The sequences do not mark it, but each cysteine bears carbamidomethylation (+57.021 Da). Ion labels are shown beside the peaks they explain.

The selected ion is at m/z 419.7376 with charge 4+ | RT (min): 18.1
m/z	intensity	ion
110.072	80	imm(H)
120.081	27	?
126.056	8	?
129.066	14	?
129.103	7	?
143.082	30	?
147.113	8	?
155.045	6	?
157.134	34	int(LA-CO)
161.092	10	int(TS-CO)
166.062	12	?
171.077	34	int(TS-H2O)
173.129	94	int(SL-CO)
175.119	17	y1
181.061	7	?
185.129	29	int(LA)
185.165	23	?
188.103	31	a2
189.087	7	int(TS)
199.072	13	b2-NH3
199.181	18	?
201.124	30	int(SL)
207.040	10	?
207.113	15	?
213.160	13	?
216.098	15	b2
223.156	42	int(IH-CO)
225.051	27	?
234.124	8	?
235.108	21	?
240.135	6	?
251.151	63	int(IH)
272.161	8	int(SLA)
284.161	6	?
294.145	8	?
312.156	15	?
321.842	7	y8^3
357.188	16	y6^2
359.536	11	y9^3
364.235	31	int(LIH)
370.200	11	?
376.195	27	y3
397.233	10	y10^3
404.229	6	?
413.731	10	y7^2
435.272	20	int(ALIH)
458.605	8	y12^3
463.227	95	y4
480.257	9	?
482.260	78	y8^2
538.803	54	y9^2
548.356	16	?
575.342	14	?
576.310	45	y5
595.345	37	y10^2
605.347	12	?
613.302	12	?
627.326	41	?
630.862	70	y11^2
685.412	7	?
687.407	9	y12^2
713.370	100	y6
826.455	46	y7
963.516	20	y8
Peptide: NTSLALIHIHISSNR, 0.99
Modified residues: none
Molecular formula: C72H122N24O22
Precursor error: +2.8 ppm
Share of listed intensity explained: 74%
Backbone bonds with an ion: 12 of 14
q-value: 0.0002
Protein match: Gametocyte surface protein P230 (PFS230, P68874)
Protein's organism: Plasmodium falciparum
Neutral mass: 1674.921 Da

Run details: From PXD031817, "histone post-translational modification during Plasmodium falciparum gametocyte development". The specimen is from Plasmodium falciparum 3D7. Digest: trypsin. These spectra were measured on Q Exactive Plus.